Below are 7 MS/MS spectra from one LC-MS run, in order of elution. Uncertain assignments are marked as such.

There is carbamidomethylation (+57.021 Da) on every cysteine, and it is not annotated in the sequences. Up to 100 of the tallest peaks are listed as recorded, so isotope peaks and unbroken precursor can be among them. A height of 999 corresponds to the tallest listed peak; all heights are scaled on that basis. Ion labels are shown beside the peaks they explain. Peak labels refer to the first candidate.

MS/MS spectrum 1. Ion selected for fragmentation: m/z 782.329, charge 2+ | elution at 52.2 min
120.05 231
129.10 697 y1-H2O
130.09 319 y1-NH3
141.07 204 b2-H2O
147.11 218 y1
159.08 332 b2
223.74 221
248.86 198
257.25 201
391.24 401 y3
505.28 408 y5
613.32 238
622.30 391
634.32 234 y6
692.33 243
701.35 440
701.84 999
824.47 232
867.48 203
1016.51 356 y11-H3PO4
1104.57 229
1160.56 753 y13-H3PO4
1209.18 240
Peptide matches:
1) TGM[Oxidation]GSGS[Phospho]AGKEGGPFK (prob. 0.85)
Modifications: oxidation on M3 and phosphorylation on S7; Protein's organism: Homo sapiens; Order not shown by the fragments: T1-G2, M3-K10, P14-F15

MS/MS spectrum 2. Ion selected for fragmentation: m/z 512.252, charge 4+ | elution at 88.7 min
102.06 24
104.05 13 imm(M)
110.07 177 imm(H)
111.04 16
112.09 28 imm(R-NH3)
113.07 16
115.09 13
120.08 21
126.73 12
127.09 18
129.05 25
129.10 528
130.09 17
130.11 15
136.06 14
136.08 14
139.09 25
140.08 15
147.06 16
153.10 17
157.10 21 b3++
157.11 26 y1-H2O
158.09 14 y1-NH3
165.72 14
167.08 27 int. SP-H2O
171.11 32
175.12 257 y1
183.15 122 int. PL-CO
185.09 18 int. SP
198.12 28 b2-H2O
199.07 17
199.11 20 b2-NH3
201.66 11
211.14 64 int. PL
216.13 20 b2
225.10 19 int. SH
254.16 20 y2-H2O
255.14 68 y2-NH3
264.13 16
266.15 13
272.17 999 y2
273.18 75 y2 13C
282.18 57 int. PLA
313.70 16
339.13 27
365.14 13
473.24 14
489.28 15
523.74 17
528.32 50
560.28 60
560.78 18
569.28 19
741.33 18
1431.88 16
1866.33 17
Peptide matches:
1) KSPLAMSHASGVKTS[Phospho]PDPR (prob. 0.40)
2) KSPLAMSHASGVKT[Phospho]SPDPR (prob. 0.05)
3) KSPLAMSHAS[Phospho]GVKTSPDPR (prob. 0.05)
4) KSPLAMS[Phospho]HASGVKTSPDPR (prob. 0.05)
These differ only in where the modification sits.

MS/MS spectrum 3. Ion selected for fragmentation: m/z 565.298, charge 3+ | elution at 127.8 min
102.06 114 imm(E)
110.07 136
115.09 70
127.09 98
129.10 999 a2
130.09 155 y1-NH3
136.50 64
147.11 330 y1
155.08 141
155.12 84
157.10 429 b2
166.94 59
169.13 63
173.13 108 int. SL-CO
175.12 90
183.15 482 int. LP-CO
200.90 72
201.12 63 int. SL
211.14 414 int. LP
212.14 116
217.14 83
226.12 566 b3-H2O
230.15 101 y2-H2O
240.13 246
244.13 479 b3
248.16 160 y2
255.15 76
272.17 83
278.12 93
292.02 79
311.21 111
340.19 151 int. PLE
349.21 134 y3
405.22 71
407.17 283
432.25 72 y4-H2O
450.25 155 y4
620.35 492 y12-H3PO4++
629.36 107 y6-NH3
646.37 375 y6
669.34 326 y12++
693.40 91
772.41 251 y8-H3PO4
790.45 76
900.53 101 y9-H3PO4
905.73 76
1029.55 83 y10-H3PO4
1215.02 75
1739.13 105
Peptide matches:
1) VGSLPLEKGS[Phospho]PVTTTK (prob. 0.99)
Modifications: phosphorylation on S10; Protein's organism: Homo sapiens; Order not shown by the fragments: V1-G2, P5-S10, P11-V12

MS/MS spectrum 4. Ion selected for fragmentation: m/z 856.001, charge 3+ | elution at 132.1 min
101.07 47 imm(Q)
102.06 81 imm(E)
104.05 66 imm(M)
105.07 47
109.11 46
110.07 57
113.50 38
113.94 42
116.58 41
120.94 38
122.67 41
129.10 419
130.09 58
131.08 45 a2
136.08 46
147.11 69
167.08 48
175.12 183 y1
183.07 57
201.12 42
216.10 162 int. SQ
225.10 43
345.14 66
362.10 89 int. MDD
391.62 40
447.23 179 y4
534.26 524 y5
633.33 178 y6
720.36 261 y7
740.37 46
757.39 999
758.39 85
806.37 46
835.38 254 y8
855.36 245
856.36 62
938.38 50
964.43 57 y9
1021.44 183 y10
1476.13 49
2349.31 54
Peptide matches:
1) GTMDDIS[Phospho]QEEGSSQGEDSVSGSQR (prob. 0.30)
2) GTMDDISQEEGSS[Phospho]QGEDSVSGSQR (prob. 0.25)
3) GTMDDISQEEGS[Phospho]SQGEDSVSGSQR (prob. 0.20)
4) GT[Phospho]MDDISQEEGSSQGEDSVSGSQR (prob. 0.15)
These differ only in where the modification sits.
Protein's organism: Homo sapiens

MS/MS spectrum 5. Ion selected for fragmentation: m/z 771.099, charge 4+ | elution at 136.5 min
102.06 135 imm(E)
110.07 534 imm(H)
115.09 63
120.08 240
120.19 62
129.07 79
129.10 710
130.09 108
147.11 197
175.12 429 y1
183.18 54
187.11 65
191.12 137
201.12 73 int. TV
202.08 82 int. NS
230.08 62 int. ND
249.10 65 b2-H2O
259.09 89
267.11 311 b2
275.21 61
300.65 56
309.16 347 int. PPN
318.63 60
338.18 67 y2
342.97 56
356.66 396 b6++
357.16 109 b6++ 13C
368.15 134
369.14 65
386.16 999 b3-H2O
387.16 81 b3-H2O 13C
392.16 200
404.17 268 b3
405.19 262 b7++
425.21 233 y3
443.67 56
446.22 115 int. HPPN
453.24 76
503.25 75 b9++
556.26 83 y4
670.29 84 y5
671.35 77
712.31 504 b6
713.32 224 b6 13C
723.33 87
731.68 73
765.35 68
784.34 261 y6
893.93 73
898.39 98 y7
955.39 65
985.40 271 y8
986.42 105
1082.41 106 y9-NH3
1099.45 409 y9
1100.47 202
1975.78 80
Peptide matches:
1) HEHPPNPPVS[Phospho]PGKTVNDVNSNNNMSYR (prob. 0.90)
2) HEHPPNPPVSPGKT[Phospho]VNDVNSNNNMSYR (prob. 0.10)
These differ only in where the modification sits.
Modifications: phosphorylation on S10; Protein's organism: Homo sapiens; Order not shown by the fragments: H1-E2, P4-N6, P8-V9, S10-V18

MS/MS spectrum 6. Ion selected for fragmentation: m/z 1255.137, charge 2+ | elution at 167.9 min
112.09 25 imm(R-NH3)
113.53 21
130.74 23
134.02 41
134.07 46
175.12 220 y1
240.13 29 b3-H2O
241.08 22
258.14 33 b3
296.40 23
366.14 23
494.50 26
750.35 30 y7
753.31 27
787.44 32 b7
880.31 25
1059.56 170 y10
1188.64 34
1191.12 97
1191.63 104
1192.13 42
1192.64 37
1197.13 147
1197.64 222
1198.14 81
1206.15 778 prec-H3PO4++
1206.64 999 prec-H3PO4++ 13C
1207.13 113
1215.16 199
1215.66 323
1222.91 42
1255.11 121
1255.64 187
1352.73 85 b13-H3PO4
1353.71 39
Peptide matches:
1) GVTIPYRPKPSSS[Phospho]PVIFAGGQDR (prob. 0.50)

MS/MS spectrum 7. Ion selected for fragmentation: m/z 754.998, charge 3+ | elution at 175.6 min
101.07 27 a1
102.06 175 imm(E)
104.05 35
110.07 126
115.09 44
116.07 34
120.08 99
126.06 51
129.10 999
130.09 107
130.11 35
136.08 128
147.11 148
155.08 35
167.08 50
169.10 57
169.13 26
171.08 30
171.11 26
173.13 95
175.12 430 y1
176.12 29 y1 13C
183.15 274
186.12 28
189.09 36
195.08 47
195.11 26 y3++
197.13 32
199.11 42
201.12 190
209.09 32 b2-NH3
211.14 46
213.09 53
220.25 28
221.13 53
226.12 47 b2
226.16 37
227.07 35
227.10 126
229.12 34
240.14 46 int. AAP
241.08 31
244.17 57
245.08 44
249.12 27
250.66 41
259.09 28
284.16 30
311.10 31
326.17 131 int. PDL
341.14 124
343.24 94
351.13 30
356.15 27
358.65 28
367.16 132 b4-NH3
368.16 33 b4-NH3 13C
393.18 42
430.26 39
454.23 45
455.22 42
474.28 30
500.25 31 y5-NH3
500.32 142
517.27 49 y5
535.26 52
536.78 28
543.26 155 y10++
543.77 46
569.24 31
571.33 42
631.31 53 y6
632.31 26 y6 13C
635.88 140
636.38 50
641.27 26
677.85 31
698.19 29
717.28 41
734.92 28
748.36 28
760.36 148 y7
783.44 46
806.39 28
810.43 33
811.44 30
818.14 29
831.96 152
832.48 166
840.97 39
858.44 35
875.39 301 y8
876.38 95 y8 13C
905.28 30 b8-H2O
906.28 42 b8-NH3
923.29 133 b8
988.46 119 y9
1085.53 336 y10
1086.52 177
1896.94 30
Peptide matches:
1) QPGTCS[Phospho]PDLAAPLDENGAVDR (prob. 0.98)
Modifications: phosphorylation on S6; Protein's organism: Homo sapiens; Order not shown by the fragments: Q1-P2, G3-D8, L9-A11, G17-A18, V19-D20

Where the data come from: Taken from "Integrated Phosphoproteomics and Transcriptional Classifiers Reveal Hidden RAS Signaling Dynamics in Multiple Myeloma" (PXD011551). Organism(s): Homo sapiens. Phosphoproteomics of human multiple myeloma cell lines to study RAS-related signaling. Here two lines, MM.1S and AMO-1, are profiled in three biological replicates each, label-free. Sample details: health: multiple myeloma; strain: MM.1S; extract: phosphopeptide enrichment (Fe3+-IMAC). Enzyme: trypsin. Setup: Q Exactive Plus, HCD.